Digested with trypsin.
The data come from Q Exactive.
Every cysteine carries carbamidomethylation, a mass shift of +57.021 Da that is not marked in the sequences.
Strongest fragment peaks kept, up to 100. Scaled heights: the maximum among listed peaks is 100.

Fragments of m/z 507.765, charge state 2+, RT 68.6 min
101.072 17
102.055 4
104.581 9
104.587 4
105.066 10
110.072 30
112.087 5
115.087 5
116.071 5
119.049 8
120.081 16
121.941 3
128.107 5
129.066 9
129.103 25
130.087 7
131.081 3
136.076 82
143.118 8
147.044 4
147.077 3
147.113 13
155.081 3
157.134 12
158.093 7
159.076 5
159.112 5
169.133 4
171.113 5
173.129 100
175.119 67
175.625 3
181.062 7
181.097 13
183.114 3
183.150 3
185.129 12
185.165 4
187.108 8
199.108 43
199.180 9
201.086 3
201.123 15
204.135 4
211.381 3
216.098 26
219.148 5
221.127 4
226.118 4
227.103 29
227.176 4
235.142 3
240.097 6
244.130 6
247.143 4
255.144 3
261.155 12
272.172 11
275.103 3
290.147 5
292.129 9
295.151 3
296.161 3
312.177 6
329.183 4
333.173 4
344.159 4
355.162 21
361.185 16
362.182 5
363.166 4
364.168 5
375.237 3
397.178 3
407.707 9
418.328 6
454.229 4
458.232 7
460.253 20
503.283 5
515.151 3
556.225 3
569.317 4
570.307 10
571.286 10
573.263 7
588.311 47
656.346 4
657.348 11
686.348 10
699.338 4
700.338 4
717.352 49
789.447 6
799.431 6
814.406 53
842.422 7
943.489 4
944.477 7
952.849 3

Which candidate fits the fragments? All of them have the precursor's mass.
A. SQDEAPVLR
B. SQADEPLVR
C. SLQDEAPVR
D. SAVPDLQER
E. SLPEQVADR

E, which is SLPEQVADR. In terms of matched b and y ions, the counts are 3 for A, 3 for B, 7 for C, 2 for D and 9 for E.

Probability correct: 0.99
Fragment assignments: 175.119: y(1) +R, 290.147: y(2) +D, 361.185: y(3) +A, 460.253: y(4) +V, 588.311: y(5) +Q, 717.352: y(6) +E, 814.406: y(7) +P, 407.707: y(7)++, 201.123: b(2) +SL, 158.093: y(1)-NH3, 344.159: y(3)-NH3, 571.286: y(5)-NH3, 699.338: y(6)-H2O, 183.114: b(2)-H2O, 173.129: a(2), 355.162: int(PEQ), 454.229: int(PEQV), 101.072: imm Q, 102.055: imm E, 112.087: imm R-NH3